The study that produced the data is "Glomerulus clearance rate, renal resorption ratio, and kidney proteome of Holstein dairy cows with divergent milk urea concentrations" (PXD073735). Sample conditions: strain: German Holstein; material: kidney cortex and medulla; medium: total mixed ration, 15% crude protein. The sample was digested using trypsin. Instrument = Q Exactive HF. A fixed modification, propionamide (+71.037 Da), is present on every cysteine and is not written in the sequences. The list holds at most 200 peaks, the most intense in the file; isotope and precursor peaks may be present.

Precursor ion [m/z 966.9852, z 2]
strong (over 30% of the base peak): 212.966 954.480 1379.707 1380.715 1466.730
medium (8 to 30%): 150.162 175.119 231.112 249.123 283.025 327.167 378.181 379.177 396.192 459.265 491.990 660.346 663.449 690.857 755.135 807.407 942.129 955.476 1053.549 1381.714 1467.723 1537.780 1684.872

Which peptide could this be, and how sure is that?
FTFASPTQVFFNSANVR
Est. probability: 0.99

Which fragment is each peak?
175.12: y1, 231.11: b2-H2O, 249.12: b2, 327.17: internal PTQ, 378.18: b3-H2O, 396.19: b3, 459.27: y4, 660.35: y6, 807.41: y7, 954.48: y8, 955.48: y8 13C, 1053.55: y9, 1379.71: y12, 1380.72: y12 13C, 1381.71: y12 13C2, 1466.73: y13, 1467.72: y13 13C, 1537.78: y14

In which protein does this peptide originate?
ATP synthase F(1) complex subunit delta, mitochondrial (ATP5F1D, P05630), residues 40 to 56.

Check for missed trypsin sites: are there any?
Missed cleavages: none.

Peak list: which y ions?
y1, y4, y6, y7, y8, y9, y12, y13 and y14.